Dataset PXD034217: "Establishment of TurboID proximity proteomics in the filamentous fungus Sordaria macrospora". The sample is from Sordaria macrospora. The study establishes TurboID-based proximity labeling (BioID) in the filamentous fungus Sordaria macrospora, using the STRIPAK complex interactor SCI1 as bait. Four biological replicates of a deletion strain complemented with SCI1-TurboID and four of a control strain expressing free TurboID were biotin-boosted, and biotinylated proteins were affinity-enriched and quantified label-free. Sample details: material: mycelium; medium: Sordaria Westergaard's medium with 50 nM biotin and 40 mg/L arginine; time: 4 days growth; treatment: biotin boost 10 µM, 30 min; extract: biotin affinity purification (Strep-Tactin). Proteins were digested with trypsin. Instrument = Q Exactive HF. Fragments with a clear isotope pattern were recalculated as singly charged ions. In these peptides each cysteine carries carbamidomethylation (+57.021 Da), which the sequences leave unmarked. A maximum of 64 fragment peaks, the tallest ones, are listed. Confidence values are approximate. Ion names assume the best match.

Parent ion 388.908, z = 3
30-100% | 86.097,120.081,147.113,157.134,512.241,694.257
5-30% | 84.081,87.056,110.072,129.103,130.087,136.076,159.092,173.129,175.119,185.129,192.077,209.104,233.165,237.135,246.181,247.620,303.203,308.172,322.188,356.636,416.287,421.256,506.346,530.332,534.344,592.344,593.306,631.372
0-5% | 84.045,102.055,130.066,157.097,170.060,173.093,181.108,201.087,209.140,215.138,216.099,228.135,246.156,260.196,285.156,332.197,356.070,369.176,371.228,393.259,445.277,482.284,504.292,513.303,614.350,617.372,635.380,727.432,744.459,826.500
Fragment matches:
  147.113 y_1 +K
  246.181 y_2 +V
  303.203 y_3 +G
  416.287 y_4 +L
  530.332 y_5 +N
  631.372 y_6 +T
  744.459 y_7 +L
  185.129 b_2 +LA
  322.188 b_3 +H
  421.256 b_4 +V
  534.344 b_5 +L
  635.380 b_6 +T
  129.103 y_1-H2O
  130.087 y_1-NH3
  513.303 y_5-NH3
  614.350 y_6-NH3
  727.432 y_7-NH3
  826.500 y_8-NH3
  482.284 y_9-NH3++
  617.372 b_6-H2O
  157.134 a_2
  393.259 a_4
  506.346 a_5
  157.097 int GV
  181.108 int AH-CO
  209.104 int AH
  209.140 int HV-CO
  215.138 int LT
  216.099 int TN
  228.135 int NL
  237.135 int HV
  285.156 int NLG
  308.172 int AHV
  84.081 imm(K-NH3)
  86.097 imm(L/I)
  87.056 imm(N)
  110.072 imm(H)
Putative peptide: LAHVLTNLGVK, 99%
Modifications: none; Bond coverage: 9 of 10; Protein's organism: Sordaria macrospora; Order not fixed by the main ion series: L1-A2